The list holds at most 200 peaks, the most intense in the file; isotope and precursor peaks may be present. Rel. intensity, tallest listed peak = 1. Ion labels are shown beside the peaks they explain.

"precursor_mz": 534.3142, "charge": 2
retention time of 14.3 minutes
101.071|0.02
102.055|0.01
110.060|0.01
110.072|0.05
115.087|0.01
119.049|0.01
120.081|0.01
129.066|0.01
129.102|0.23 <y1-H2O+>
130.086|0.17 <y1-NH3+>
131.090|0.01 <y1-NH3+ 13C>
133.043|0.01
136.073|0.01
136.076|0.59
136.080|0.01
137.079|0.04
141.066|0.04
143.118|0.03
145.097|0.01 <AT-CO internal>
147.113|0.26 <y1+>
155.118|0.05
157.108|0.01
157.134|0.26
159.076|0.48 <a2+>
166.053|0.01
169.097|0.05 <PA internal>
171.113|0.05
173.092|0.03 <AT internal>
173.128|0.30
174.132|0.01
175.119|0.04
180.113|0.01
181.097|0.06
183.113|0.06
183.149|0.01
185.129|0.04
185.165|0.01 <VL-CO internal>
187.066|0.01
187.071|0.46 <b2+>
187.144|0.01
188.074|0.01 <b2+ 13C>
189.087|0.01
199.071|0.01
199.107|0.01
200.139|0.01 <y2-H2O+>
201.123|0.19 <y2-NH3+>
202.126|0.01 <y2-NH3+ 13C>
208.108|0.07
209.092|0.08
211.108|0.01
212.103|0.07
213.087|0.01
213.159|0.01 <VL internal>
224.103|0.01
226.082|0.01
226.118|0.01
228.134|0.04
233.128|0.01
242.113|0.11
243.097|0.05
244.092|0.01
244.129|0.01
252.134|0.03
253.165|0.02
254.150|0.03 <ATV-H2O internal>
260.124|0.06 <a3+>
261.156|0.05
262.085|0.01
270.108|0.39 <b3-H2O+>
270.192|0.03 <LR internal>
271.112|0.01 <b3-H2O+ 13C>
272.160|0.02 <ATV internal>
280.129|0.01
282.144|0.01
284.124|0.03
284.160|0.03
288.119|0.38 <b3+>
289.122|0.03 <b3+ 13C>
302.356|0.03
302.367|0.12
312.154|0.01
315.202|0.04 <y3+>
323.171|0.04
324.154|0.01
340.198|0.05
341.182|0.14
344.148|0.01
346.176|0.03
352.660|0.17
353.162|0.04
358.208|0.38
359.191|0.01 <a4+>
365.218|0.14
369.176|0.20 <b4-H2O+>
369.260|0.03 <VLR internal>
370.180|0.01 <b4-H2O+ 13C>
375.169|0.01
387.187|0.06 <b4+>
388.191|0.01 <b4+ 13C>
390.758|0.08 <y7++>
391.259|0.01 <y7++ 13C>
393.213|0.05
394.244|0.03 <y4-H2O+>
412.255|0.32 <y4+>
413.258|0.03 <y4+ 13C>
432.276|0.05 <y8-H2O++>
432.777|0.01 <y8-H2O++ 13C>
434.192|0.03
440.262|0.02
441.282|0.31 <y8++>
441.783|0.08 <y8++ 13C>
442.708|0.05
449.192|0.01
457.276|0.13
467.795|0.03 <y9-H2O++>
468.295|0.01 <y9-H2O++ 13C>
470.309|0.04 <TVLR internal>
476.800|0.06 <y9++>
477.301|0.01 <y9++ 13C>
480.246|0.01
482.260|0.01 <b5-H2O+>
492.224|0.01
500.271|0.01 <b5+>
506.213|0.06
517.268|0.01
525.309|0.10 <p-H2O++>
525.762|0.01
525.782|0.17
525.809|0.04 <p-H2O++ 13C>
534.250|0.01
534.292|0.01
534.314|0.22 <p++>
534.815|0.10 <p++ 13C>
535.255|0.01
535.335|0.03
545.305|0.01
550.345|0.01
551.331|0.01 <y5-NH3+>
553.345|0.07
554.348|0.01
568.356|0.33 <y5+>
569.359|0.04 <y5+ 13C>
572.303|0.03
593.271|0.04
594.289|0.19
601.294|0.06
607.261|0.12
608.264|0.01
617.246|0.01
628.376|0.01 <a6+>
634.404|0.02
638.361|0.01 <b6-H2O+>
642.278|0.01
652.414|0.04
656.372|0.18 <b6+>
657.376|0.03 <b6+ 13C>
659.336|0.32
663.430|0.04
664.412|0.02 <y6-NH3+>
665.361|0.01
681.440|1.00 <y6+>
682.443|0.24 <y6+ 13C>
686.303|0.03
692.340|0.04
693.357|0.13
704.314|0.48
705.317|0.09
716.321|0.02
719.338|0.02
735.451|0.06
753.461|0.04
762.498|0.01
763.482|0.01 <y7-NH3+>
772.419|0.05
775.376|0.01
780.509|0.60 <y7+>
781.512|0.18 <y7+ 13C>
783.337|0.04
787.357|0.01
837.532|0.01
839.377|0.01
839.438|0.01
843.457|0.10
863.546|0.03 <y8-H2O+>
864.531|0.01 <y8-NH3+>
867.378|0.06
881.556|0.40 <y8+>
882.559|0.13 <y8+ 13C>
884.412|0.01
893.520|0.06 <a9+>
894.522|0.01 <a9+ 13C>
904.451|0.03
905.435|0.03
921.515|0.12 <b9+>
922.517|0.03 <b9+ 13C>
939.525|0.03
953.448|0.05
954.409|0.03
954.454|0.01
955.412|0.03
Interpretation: DATVLRPPAK
Estimated confidence: 99%
Modifications: none
Share of listed intensity explained: 55%
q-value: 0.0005
Neutral mass: 1066.614 Da
Termini: one end was not made by the enzyme
Stretches of unproven order: P8-A9

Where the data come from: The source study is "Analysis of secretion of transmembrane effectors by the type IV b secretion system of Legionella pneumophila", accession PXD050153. The sample was taken from Legionella pneumophila. Protein cleavage by trypsin. Instrument: Q Exactive; fragmentation: HCD.